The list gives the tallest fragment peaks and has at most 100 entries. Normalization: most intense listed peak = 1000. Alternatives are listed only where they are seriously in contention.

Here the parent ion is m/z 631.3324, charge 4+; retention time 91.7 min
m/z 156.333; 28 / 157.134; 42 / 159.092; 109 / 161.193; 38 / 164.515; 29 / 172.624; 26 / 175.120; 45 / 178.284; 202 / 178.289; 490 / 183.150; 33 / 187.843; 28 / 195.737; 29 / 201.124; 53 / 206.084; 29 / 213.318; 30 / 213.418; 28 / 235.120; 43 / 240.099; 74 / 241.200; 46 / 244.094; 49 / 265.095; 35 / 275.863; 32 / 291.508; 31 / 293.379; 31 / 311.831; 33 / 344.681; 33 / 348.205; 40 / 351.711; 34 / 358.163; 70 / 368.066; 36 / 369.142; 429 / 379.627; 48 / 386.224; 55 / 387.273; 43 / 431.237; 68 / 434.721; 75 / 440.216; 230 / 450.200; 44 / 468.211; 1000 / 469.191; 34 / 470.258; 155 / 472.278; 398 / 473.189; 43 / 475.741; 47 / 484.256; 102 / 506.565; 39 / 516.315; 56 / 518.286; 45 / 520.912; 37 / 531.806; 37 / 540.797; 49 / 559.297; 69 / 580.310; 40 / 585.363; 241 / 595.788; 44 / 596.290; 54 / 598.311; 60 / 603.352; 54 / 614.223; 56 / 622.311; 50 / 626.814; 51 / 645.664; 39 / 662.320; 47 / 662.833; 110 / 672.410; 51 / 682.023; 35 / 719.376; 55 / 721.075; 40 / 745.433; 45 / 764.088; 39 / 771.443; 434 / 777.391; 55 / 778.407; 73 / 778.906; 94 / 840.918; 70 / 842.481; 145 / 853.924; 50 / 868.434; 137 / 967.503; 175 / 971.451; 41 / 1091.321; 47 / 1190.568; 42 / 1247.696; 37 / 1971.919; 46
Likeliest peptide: AIHTLW(+31.99)NVLDELDQAWLPVEK
Posterior probability: 80%
Could also be: -
Measured neutral mass: 2521.300 Da
Fragment matches:
- 157.134: a2
- 159.092: W immonium
- 358.163: int(LDE)
- 386.224: y6 2+
- 434.721: b7 2+
- 472.278: y4
- 473.189: int(DELD)
- 475.741: b8-NH3 2+
- 484.256: b8 2+
- 540.797: b9 2+
- 585.363: y5
- 598.311: b10 2+
- 662.833: b11 2+
- 719.376: b12 2+
- 771.443: y6
- 778.407: y13 2+
- 778.906: y13 2+ M+1
- 840.918: b14 2+
- 842.481: y7
- 868.434: b7
- 967.503: b8

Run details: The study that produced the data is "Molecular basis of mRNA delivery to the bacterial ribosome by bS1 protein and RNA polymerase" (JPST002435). The sample was prepared from Escherichia coli. Recorded for this sample: fraction: peptide SEC fraction 7. Proteins were proteolysed with trypsin. Which instrument and fragmentation? Orbitrap Fusion Lumos and HCD.